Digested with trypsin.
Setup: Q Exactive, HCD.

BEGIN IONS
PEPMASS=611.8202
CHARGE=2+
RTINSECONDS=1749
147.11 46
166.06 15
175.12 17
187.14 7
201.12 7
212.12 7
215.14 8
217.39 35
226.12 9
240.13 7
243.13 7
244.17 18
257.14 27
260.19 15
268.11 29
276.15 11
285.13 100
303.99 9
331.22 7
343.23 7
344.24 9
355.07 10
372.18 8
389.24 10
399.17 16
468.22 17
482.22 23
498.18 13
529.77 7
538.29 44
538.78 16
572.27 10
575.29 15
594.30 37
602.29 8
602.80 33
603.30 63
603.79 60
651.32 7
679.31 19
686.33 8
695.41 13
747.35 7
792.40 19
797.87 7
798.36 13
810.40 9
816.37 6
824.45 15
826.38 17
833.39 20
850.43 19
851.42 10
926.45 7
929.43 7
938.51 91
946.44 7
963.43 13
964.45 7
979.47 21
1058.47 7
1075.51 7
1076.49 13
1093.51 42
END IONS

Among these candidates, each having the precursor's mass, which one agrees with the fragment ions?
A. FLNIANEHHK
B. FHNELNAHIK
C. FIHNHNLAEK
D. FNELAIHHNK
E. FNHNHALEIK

B, that is, FHNELNAHIK. Matched b and y fragment ions: 3 for A, 12 for B, 4 for C, 4 for D and 9 for E.

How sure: 99%
Assignments: y1 = 147.11; EL-CO internal = 215.14; EL internal = 243.13; a2 = 257.14; y2 = 260.19; b2 = 285.13; b3 = 399.17; b8++ = 482.22; b9-H2O++ = 529.77; y9++ = 538.29; b9++ = 538.78; precursor-NH3++ = 603.30; y6 = 695.41; y7 = 824.45; b7 = 826.38; y8 = 938.51; b8 = 963.43
Likely co-fragmented peptide: KNEFQGELEK, charge 2, m/z 611.31; its peaks: y2 = 276.15; b3 = 372.18; y3 = 389.24; y7 = 850.43; y8 = 979.47; y9 = 1093.51